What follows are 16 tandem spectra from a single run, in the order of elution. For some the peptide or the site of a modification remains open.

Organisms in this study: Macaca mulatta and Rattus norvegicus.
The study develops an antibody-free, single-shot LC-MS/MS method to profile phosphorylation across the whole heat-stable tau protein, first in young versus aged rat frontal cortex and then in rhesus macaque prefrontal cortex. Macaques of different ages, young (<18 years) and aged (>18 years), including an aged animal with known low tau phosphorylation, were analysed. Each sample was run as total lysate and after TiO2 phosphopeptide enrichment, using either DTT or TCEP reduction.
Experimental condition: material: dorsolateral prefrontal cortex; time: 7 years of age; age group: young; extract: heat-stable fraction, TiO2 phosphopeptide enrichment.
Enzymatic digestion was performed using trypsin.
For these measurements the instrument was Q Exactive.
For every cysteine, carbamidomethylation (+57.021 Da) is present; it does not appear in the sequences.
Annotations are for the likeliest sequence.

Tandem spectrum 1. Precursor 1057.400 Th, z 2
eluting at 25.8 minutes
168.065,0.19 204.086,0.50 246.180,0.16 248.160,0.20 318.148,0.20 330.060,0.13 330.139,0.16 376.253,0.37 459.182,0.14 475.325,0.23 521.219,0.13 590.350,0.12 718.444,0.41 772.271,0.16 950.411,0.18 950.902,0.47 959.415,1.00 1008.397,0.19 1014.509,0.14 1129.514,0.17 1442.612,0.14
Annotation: y2 (248.16) | y3 (376.25) | y4 (475.33) | y5 (590.35) | y6 (718.44) | y9 (1129.51) | b3 (330.14) | b4 (459.18) | y12-H3PO4 (1442.61) | b7-H3PO4 (772.27) | precursor-H3PO4²⁺ (1008.40)
First choice: NSQEDS[Phospho]EDS[Phospho]EDKDVKTK (confident, 98%)
Elemental formula: C76H126N22O44P2 | Calculated mass: 2112.7773 Da | Share of listed intensity explained: 43% | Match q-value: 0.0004

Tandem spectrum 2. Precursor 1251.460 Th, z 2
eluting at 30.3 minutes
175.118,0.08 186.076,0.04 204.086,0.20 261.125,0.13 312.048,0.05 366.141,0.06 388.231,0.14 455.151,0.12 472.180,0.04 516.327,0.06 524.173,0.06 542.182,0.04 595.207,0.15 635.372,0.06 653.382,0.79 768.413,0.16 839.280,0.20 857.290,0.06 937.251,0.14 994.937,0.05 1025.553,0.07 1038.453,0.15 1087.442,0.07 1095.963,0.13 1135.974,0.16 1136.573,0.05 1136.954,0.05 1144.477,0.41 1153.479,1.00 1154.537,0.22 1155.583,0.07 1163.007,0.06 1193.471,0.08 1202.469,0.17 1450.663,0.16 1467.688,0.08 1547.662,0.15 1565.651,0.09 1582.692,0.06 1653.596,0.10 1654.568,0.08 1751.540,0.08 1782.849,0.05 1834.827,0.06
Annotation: y1 (175.12) | y3 (388.23) | y4 (516.33) | y5 (653.38) | y6 (768.41) | y8 (1025.55) | y12 (1565.65) | b4 (455.15) | b8 (937.25) | y9-H2O (1136.57) | y12-H3PO4 (1467.69) | y12-H2O (1547.66) | y13-H3PO4 (1582.69) | y18-H3PO4²⁺ (1087.44) | b5-H3PO4 (524.17) | b6-H3PO4 (595.21) | b8-H3PO4 (839.28) | b15-H3PO4 (1751.54) | precursor-H3PO4²⁺ (1202.47)
First choice: DDSHS[Phospho]AEDS[Phospho]EDEKEDHKNVR (fairly confident, 95%)
Elemental formula: C91H142N30O49P2 | Calculated mass: 2500.9017 Da | Share of listed intensity explained: 44% | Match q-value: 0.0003

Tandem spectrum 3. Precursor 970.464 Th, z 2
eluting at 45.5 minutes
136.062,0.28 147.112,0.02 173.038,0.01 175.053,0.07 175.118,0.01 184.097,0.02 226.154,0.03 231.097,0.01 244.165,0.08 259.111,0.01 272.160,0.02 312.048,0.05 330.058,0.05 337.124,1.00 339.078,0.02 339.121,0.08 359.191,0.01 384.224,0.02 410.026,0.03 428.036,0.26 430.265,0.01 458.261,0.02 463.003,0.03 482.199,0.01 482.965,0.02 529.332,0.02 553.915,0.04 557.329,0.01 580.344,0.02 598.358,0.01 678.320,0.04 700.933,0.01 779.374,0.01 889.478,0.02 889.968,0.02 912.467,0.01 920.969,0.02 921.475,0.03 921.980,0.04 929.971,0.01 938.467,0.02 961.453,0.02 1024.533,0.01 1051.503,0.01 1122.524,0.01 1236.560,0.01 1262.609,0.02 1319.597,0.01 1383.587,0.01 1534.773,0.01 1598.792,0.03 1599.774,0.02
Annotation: y1 (147.11) | y2 (244.17) | y4 (482.20) | y6 (678.32) | y7 (779.37) | y10 (1122.52) | y11 (1236.56) | y12 (1383.59) | b3 (359.19) | b4 (458.26) | b5 (557.33) | b11 (1262.61) | y2-H2O (226.15) | y4-H3PO4 (384.22) | y6-H3PO4 (580.34) | y10-H3PO4 (1024.53) | y12-CH4SO (1319.60) | b15-H3PO4 (1598.79) | a4 (430.27) | a5 (529.33) | precursor-H3PO4²⁺ (921.48) | precursor-CH4SO²⁺ (938.47) | precursor-H2O²⁺ (961.45) | precursor-H3PO4²⁺ isotope (921.98)
First choice: KTEVVM[Oxidation]NSQQTPVGT[Phospho]PK (fairly confident, 90%)
Elemental formula: C78H135N22O31PS | Calculated mass: 1938.9122 Da | Share of listed intensity explained: 19% | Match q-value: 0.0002

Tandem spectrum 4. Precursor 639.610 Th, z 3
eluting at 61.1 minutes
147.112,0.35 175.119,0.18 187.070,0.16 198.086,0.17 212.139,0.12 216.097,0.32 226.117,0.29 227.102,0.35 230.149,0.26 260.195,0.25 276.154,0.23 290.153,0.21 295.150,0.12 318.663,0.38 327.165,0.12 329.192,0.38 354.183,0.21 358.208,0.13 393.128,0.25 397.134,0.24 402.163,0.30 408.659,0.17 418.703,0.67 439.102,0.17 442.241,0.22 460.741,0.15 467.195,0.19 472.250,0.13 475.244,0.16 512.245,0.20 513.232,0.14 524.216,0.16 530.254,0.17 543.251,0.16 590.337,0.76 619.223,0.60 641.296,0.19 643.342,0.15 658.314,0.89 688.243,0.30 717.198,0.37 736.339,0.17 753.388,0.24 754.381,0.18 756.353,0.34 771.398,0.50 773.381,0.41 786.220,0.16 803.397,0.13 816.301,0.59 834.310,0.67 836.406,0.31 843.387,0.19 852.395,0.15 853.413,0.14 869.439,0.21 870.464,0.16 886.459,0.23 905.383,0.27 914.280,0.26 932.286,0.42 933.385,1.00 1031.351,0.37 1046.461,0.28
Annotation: y7 (773.38) | y8 (886.46) | b5 (717.20) | b7 (932.29) | b8 (1031.35) | y2-H2O (226.12) | y2-NH3 (227.10) | y7-NH3 (756.35) | y8-NH3 (869.44) | b3-H3PO4 (393.13) | b5-H3PO4 (619.22) | b6-H2O (786.22) | b7-H3PO4 (834.31) | b7-H2O (914.28) | b8-H3PO4 (933.39) | b8-H3PO4²⁺ (467.20) | b9-H3PO4 (1046.46) | b15-H3PO4²⁺ (852.40) | internal-TKQ (358.21) | internal-GENT (402.16) | internal-NTKQ (472.25)
First choice: S[Phospho]RS[Phospho]PESQVIGENTKQP (fairly confident, 90%)
Elemental formula: C72H123N23O34P2 | Calculated mass: 1915.8078 Da | Share of listed intensity explained: 39% | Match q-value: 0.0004

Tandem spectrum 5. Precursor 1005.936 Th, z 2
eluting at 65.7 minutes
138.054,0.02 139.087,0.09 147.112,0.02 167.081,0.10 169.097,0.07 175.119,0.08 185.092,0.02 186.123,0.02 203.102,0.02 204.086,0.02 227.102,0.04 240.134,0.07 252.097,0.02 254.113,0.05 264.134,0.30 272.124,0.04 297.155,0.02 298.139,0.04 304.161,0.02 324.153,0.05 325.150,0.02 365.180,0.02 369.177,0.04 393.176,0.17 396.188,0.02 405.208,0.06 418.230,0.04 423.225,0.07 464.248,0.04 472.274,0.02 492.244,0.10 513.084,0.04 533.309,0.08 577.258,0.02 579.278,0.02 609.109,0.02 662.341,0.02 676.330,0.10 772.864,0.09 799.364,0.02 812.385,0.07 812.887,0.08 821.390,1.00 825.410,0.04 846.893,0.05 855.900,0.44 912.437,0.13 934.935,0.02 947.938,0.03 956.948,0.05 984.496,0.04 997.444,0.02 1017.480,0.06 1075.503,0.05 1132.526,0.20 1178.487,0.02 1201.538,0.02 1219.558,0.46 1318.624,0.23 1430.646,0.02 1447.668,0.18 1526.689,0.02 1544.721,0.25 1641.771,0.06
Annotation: y1 (175.12) | y2 (304.16) | y3 (405.21) | y4 (533.31) | y5 (662.34) | y6 (825.41) | y7 (912.44) | y8 (1075.50) | y9 (1132.53) | y10 (1219.56) | y11 (1318.62) | y12 (1447.67) | y13 (1544.72) | y13²⁺ (772.86) | y14 (1641.77) | y14²⁺ (821.39) | b2 (203.10) | y10-H2O (1201.54) | y12-NH3 (1430.65) | y14-H2O²⁺ (812.39) | y15-H3PO4²⁺ (855.90) | b2-H2O (185.09) | b3-H3PO4 (272.12) | b4-H3PO4 (369.18) | precursor-H3PO4²⁺ (956.95) | internal-PE (227.10) | internal-PPE (324.15) | internal-PPEV (423.23) | y14-H2O²⁺ isotope (812.89)
First choice: TTS[Phospho]PPEVSGYSYEKTER (confident, 98%)
Elemental formula: C83H128N21O35P | Calculated mass: 2009.8619 Da | Share of listed intensity explained: 69% | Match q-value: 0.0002

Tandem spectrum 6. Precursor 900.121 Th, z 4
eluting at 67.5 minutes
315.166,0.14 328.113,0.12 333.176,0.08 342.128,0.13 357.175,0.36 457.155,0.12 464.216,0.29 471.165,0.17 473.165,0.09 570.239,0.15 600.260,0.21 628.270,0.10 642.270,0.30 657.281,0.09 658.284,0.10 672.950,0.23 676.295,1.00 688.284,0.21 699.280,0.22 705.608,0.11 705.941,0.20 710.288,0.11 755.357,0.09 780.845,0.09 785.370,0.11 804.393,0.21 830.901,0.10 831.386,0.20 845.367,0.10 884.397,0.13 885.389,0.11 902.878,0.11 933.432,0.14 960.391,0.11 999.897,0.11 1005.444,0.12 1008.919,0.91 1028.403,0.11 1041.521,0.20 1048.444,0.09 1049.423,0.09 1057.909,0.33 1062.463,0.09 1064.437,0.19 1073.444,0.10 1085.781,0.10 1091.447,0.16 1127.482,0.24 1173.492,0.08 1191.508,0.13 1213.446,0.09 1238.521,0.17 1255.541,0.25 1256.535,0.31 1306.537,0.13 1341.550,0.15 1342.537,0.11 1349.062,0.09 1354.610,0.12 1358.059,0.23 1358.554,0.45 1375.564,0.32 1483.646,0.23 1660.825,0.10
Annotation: y3 (333.18) | y4 (464.22) | y6 (676.30) | y7 (804.39) | y8 (933.43) | y9 (1062.46) | y10 (1191.51) | y11 (1306.54) | y18²⁺ (1057.91) | y18³⁺ (705.61) | b3 (357.18) | b5 (600.26) | b6 (657.28) | b7 (785.37) | b11 (1255.54) | b11²⁺ (628.27) | b12 (1354.61) | b13 (1483.65) | y3-H2O (315.17) | y6-H2O (658.28) | y10-H2O (1173.49) | y12-H3PO4 (1375.56) | y12-H3PO4²⁺ (688.28) | y14-H3PO4²⁺ (780.85) | y15-H3PO4²⁺ (845.37) | y16-H3PO4²⁺ (902.88) | y17-H3PO4²⁺ (960.39) | y18-H3PO4²⁺ (1008.92) | y19-H3PO4²⁺ (1073.44) | y24-H3PO4²⁺ (1358.06) | b11-NH3 (1238.52) | internal-PDD (328.11) | internal-PED (342.13) | internal-EPDD (457.16) | internal-PDME (473.17) | internal-PEDEV (570.24) | internal-PDDEGK (642.27) | internal-PEDEVE (699.28) | y18³⁺ isotope (705.94) | b11 isotope (1256.54) | y24-H3PO4²⁺ isotope (1358.55)
First choice: NLENEGKPEDEVEPDDEGKS[Phospho]DEEEKPDMEGK (confident, 99%)
Elemental formula: C142H222N37O68PS | Calculated mass: 3596.4509 Da | Share of listed intensity explained: 74% | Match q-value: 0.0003

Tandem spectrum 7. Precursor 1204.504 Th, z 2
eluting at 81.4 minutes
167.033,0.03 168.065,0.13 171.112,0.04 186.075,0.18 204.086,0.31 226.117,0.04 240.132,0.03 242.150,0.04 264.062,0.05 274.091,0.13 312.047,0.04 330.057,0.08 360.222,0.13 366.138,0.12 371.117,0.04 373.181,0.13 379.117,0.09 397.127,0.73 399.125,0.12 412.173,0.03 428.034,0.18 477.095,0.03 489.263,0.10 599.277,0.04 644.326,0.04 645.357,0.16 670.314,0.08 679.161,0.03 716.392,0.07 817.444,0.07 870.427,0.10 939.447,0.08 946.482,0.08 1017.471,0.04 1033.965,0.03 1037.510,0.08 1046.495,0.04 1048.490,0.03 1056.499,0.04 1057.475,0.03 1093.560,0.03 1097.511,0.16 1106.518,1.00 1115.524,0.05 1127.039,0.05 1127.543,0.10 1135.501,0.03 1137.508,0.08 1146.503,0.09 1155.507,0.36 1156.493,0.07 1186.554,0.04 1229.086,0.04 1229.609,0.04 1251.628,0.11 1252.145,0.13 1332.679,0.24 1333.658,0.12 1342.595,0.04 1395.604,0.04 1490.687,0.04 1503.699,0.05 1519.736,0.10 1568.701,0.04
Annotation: y3 (360.22) | y4 (489.26) | y6 (645.36) | y7 (716.39) | y8 (817.44) | y9 (946.48) | b3 (373.18) | b5 (599.28) | b6 (670.31) | b8 (870.43) | y11-H2O (1186.55) | b9-H3PO4 (939.45) | precursor-H3PO4²⁺ (1155.51)
First choice: SERPEASLS[Phospho]S[Phospho]EEETAGVENVK (fairly confident, 95%)
Elemental formula: C91H152N26O46P2 | Calculated mass: 2406.9829 Da | Share of listed intensity explained: 21% | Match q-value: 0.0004

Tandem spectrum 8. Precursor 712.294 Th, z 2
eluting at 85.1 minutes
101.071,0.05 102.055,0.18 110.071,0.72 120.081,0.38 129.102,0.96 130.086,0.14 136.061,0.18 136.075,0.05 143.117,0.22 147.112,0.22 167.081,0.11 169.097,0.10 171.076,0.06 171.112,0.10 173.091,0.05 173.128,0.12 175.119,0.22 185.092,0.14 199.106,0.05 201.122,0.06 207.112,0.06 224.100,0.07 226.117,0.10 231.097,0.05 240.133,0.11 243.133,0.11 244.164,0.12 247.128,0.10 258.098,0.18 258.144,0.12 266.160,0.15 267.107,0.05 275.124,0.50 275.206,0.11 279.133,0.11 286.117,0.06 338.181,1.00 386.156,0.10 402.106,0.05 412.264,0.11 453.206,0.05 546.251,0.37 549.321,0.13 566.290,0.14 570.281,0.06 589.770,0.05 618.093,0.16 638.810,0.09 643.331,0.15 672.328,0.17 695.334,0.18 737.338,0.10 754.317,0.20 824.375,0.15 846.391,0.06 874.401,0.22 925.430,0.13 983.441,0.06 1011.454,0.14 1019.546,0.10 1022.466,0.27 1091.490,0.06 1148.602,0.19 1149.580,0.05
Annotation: y1 (175.12) | y2 (338.18) | y3 (453.21) | y4 (566.29) | y5 (695.33) | y6 (824.38) | y7 (925.43) | y8 (1022.47) | b3 (402.11) | y9-H3PO4 (1091.49) | y9-H3PO4²⁺ (546.25) | y10-H3PO4²⁺ (589.77) | a2 (207.11) | imm(E) (102.06) | imm(F) (120.08) | imm(Y) (136.08)
First choice: FSS[Phospho]PTEELDYR (confident, 98%)
Elemental formula: C59H87N14O25P | Calculated mass: 1422.5704 Da | Share of listed intensity explained: 31%

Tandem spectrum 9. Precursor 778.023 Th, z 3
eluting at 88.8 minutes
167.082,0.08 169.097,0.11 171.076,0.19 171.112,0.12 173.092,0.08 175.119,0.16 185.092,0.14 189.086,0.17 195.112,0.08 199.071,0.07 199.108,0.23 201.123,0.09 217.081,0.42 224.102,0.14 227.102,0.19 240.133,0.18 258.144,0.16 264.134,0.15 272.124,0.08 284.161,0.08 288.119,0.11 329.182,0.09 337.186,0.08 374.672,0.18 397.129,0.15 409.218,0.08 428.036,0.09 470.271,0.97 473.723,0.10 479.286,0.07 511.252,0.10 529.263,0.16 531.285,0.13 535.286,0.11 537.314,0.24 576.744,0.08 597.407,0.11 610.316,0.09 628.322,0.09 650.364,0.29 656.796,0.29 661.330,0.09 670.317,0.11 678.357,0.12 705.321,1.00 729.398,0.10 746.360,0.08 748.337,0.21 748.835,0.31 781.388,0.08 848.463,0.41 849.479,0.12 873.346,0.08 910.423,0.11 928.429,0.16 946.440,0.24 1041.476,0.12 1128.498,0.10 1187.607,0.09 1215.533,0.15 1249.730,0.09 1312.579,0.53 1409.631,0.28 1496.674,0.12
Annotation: y1 (175.12) | y4 (470.27) | y6 (748.34) | y6²⁺ (374.67) | y8 (946.44) | y8²⁺ (473.72) | b3 (258.14) | b4 (329.18) | b6 (529.26) | y6-H3PO4 (650.36) | y8-H3PO4 (848.46) | y8-H2O (928.43) | b3-H2O (240.13) | b6-H2O (511.25) | b7-H2O (610.32) | b14-H3PO4 (1187.61) | internal-AEA (272.12) | internal-PPAA (337.19) | internal-PPPAAT (535.29)
First choice: GSLAEAVGS[Phospho]PPPAATPTPT[Phospho]PPTR (tentative, 50%); alternatively GSLAEAVGSPPPAAT[Phospho]PTPT[Phospho]PPTR (tentative, 40%)

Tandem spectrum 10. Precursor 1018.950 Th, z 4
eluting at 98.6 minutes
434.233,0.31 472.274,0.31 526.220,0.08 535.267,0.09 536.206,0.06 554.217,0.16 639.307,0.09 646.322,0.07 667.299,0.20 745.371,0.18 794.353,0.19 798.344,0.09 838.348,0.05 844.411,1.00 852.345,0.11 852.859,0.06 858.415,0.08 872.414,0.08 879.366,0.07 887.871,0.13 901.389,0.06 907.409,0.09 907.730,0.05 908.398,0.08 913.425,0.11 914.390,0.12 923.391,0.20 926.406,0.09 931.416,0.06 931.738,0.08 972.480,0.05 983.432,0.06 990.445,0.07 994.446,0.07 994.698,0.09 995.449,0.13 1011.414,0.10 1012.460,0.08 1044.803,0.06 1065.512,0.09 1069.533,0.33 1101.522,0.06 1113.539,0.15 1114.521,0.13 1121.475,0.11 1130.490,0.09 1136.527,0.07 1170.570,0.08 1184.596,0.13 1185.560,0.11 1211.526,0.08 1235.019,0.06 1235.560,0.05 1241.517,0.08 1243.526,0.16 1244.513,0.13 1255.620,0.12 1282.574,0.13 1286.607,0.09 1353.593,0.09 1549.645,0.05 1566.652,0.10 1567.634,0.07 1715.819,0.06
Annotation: y4 (434.23) | y8 (844.41) | y9 (1011.41) | y11 (1211.53) | y12 (1282.57) | y13 (1353.59) | y15²⁺ (794.35) | y17²⁺ (907.41) | y21²⁺ (1114.52) | y23²⁺ (1185.56) | b5 (554.22) | b6 (667.30) | b7 (798.34) | b8 (926.41) | b11 (1241.52) | b14 (1566.65) | b15²⁺ (852.35) | b16²⁺ (887.87) | b17²⁺ (923.39) | b21²⁺ (1130.49) | b23²⁺ (1243.53) | y9-H3PO4 (913.43) | y11-H3PO4 (1113.54) | y12-H3PO4 (1184.60) | y13-H3PO4 (1255.62) | y15-H3PO4²⁺ (745.37) | y17-H3PO4 (1715.82) | y17-H3PO4²⁺ (858.42) | y21-H3PO4²⁺ (1065.51) | b5-H2O (536.21) | b8-H2O (908.40) | b14-NH3 (1549.65) | b16-NH3²⁺ (879.37) | b17-H2O²⁺ (914.39) | b21-H2O²⁺ (1121.48) | b23-NH3²⁺ (1235.02) | a5 (526.22) | a6 (639.31) | precursor-H3PO4⁴⁺ (994.45) | precursor-H3PO4⁴⁺ isotope (994.70)
First choice: EETGHLMQAEDTSHHAAPMSVPEPHAATVS[Phospho]PPTDGTTR (fairly confident, 90%)
Elemental formula: C166H259N50O64PS2 | Calculated mass: 4071.7728 Da | Share of listed intensity explained: 71% | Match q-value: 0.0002

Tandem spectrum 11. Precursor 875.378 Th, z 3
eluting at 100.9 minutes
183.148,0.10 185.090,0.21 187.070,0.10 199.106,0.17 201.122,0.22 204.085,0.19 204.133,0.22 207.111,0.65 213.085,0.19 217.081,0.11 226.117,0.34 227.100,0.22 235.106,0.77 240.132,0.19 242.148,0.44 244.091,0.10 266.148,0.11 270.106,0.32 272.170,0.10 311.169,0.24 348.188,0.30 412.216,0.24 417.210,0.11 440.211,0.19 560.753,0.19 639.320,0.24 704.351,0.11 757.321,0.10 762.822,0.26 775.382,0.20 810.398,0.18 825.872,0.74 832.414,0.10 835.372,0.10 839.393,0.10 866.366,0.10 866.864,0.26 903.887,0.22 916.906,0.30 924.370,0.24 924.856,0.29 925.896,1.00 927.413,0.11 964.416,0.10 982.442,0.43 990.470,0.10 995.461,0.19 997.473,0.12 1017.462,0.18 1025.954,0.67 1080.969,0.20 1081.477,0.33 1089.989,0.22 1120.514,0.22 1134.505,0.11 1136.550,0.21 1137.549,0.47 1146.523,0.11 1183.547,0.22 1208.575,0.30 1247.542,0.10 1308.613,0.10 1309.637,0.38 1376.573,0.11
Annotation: y2 (272.17) | y6 (775.38) | y9²⁺ (560.75) | b2 (235.11) | b3 (348.19) | y13-H3PO4²⁺ (762.82) | y16-H3PO4²⁺ (925.90) | y17-H3PO4²⁺ (982.44) | y18-H3PO4²⁺ (1025.95) | y19-H3PO4²⁺ (1089.99) | y20-H3PO4²⁺ (1146.52) | a2 (207.11)
First choice: AYLQSITPQGYS[Phospho]DSEERESMPR (leaning, 80%)

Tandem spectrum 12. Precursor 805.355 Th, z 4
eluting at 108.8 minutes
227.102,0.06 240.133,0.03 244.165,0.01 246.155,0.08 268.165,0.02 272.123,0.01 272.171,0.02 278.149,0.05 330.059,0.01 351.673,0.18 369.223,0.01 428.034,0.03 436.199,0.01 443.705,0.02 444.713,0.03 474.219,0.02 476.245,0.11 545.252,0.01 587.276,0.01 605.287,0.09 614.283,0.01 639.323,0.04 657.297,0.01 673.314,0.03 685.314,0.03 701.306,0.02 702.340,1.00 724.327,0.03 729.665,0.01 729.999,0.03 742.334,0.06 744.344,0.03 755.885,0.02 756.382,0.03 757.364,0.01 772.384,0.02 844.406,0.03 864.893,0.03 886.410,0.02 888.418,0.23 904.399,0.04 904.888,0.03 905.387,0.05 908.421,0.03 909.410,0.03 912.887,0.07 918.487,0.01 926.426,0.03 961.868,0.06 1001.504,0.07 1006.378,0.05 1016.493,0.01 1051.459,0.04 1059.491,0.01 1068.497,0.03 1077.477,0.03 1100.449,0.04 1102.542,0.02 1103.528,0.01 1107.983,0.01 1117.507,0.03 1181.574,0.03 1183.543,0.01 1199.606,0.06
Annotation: y2 (246.16) | y4 (476.25) | y5 (605.29) | y6 (702.34) | y6²⁺ (351.67) | y7 (888.42) | y7²⁺ (444.71) | y8 (1001.50) | y9 (1102.54) | y10 (1199.61) | b4 (474.22) | b5 (545.25) | b6 (673.31) | b17²⁺ (961.87) | y5-H2O (587.28) | y6-NH3 (685.31) | y7-NH3²⁺ (436.20) | b7-H3PO4 (742.33) | b9-H3PO4 (926.43) | b9-H2O (1006.38) | b17-H3PO4²⁺ (912.89) | b20-H2O²⁺ (1100.45) | internal-PE (227.10)
First choice: SEKEAQS[Phospho]PSPPHPVS[Phospho]M[Oxidation]GPPTLWPETEAR (tentative, 50%); alternatively SEKEAQS[Phospho]PS[Phospho]PPHPVSM[Oxidation]GPPTLWPETEAR (tentative, 45%); alternatively SEKEAQSPS[Phospho]PPHPVS[Phospho]M[Oxidation]GPPTLWPETEAR (doubtful, 5%)

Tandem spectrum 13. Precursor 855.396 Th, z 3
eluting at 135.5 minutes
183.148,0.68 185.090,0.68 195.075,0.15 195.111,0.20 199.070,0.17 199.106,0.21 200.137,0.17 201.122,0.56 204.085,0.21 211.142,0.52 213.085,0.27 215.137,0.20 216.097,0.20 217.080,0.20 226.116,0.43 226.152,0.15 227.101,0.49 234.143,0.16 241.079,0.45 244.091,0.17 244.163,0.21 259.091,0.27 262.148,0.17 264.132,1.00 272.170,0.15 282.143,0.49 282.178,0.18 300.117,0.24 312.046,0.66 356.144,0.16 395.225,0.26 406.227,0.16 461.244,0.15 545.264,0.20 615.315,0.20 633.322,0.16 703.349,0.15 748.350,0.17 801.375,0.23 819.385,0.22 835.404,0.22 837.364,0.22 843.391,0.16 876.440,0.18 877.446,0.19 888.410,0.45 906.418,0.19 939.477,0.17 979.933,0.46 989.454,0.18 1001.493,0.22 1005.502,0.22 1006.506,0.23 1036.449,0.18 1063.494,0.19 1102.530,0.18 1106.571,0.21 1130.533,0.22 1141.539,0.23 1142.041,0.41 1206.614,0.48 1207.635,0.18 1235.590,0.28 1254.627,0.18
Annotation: y6 (633.32) | y7 (748.35) | y8 (819.39) | b2 (185.09) | b3 (282.14) | b4 (395.23) | b10 (939.48) | b11 (1102.53) | y6-H2O (615.32) | y8-H2O (801.38) | y9-H3PO4 (888.41) | y10-H3PO4 (1001.49) | y12-H3PO4 (1235.59) | y16-H3PO4²⁺ (843.39) | y19-H3PO4²⁺ (979.93) | y22-H3PO4²⁺ (1141.54) | b3-H2O (264.13) | internal-ASG (216.10) | y22-H3PO4²⁺ isotope (1142.04)
First choice: SPPLIGSESAYESFLS[Phospho]ADDKASGR (fairly confident, 85%); alternatively SPPLIGSESAYES[Phospho]FLSADDKASGR (doubtful, 5%)
Elemental formula: C107H167N28O43P | Calculated mass: 2563.1479 Da | Share of listed intensity explained: 35%

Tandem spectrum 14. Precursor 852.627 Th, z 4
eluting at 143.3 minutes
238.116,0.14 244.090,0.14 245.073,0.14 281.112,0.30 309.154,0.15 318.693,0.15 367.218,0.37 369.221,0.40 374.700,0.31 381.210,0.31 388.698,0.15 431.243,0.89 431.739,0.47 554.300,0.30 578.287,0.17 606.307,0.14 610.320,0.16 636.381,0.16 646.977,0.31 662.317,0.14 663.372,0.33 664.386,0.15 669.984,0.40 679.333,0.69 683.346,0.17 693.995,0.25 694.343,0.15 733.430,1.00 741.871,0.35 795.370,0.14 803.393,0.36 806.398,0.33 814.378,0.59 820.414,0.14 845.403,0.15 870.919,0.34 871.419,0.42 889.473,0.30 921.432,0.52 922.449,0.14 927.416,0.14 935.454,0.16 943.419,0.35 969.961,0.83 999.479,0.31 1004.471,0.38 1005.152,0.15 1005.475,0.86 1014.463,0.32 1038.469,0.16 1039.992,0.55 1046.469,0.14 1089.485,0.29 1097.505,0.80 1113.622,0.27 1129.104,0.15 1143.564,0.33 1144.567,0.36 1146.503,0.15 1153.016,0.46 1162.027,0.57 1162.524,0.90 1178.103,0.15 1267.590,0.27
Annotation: y4 (554.30) | y5 (683.35) | y6 (814.38) | y7 (943.42) | y8 (1014.46) | y12²⁺ (741.87) | y13²⁺ (806.40) | y14²⁺ (870.92) | y15²⁺ (921.43) | y16²⁺ (969.96) | y16³⁺ (646.98) | y19²⁺ (1146.50) | y21²⁺ (1267.59) | b6 (610.32) | y17-H3PO4²⁺ (1004.47) | y18-H3PO4²⁺ (1039.99) | y19-H3PO4²⁺ (1097.51) | y20-H3PO4²⁺ (1162.03) | b7-H3PO4 (679.33) | b9-H3PO4 (889.47) | y14²⁺ isotope (871.42) | y20-H3PO4²⁺ isotope (1162.52)
First choice: TPPSNLS[Phospho]PIEDAS[Phospho]PTEELRQAAEMEELHR (leaning, 80%); alternatively T[Phospho]PPSNLSPIEDAS[Phospho]PTEELRQAAEMEELHR (doubtful, 15%); alternatively TPPS[Phospho]NLSPIEDAS[Phospho]PTEELRQAAEMEELHR (doubtful, 5%)

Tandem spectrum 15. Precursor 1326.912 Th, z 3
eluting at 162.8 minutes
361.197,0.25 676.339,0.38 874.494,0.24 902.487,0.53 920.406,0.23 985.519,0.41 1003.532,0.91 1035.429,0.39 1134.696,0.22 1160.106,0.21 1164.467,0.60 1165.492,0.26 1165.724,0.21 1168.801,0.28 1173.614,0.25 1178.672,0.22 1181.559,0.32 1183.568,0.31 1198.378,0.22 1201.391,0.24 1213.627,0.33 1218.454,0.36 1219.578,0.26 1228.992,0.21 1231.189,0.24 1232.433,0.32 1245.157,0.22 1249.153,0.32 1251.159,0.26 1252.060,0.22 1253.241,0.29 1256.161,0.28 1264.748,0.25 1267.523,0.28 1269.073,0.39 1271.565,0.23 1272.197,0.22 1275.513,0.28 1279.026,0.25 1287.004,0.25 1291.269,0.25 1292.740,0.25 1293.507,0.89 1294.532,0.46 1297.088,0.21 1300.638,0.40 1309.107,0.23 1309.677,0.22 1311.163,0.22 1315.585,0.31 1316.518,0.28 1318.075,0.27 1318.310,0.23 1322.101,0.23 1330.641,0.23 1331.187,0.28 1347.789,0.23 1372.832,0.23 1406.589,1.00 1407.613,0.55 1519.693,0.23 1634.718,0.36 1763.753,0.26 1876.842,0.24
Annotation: y2 (361.20) | y5 (676.34) | y7 (920.41) | y8 (1035.43) | y9 (1164.47) | y10 (1293.51) | y11 (1406.59) | y12 (1519.69) | y13 (1634.72) | y14 (1763.75) | y15 (1876.84) | b8 (902.49) | b9 (1003.53) | y10-H2O (1275.51) | b9-H2O (985.52)
First choice: [Gln->pyro-Glu]-QRPHSLSITPEAFDS[Phospho]DEELEDILEEDEDSVEWR (fairly confident, 85%)
Elemental formula: C167H249N42O69P | Calculated mass: 3977.7004 Da | Share of listed intensity explained: 34% | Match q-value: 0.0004

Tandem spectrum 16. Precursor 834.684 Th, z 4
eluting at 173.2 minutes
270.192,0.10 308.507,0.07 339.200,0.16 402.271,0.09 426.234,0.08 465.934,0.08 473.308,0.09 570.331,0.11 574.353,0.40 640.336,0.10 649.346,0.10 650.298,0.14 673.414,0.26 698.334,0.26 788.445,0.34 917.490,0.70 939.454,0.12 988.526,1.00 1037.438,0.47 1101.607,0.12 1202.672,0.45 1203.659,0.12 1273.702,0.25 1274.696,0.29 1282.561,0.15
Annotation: y4 (402.27) | y5 (473.31) | y6 (574.35) | y7 (673.41) | y8 (788.45) | y9 (917.49) | y10 (988.53) | y11 (1101.61) | y12 (1202.67) | y13 (1273.70) | b2 (270.19) | b5 (650.30) | b12 (1282.56) | b13²⁺ (698.33) | b10-H2O (1037.44) | b13-H3PO4²⁺ (649.35) | internal-PQL (339.20) | internal-SPQL (426.23) | y13 isotope (1274.70)
First choice: RLS[Phospho]NVSSSGSINLLESPQLATLAEDVTAALAK (doubtful, 20%); alternatively RLSNVSS[Phospho]SGSINLLESPQLATLAEDVTAALAK (doubtful, 20%); alternatively RLSNVSSS[Phospho]GSINLLESPQLATLAEDVTAALAK (doubtful, 20%); alternatively RLSNVS[Phospho]SSGSINLLESPQLATLAEDVTAALAK (doubtful, 20%)